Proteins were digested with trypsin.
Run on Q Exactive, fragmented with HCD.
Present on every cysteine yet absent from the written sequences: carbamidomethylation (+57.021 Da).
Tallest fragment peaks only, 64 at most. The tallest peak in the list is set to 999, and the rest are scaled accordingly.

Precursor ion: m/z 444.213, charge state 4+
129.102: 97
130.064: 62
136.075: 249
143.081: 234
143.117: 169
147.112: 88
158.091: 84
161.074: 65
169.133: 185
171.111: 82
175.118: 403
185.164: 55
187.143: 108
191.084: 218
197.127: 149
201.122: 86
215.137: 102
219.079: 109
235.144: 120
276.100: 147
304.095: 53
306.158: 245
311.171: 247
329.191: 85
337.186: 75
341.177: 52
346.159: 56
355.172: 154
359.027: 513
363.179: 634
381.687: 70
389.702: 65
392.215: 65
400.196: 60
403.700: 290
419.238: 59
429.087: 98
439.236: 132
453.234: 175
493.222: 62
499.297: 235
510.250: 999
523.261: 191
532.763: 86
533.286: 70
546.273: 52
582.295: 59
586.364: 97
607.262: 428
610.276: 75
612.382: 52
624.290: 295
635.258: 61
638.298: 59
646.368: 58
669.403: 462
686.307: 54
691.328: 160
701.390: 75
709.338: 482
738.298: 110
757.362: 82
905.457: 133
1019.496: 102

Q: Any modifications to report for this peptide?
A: No modification to report.

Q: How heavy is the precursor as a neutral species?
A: Evaluating 4 × (m/z − 1.00728) gives 1772.823 Da.

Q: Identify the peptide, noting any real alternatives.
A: VYHHTAPVNMNFGMR, firm, 99%

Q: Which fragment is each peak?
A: 136.075 -> immonium Y, 158.091 -> y(1)-NH3, 169.133 -> int PV-CO, 175.118 -> y(1), 197.127 -> int PV, 235.144 -> a(2), 306.158 -> y(2), 311.171 -> int PVN, 355.172 -> b(6)^2, 363.179 -> y(3), 400.196 -> b(3), 403.700 -> b(7)^2, 453.234 -> b(8)^2, 493.222 -> y(4)-NH3, 510.250 -> y(4), 607.262 -> y(5)-NH3, 624.290 -> y(5), 638.298 -> b(5), 691.328 -> b(6)-H2O, 709.338 -> b(6), 738.298 -> y(6)-NH3, 905.457 -> b(8), 1019.496 -> b(9)

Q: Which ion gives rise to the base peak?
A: The m/z 510.250 peak is y(4), meaning the last 4 residues (FGMR), charge 1+.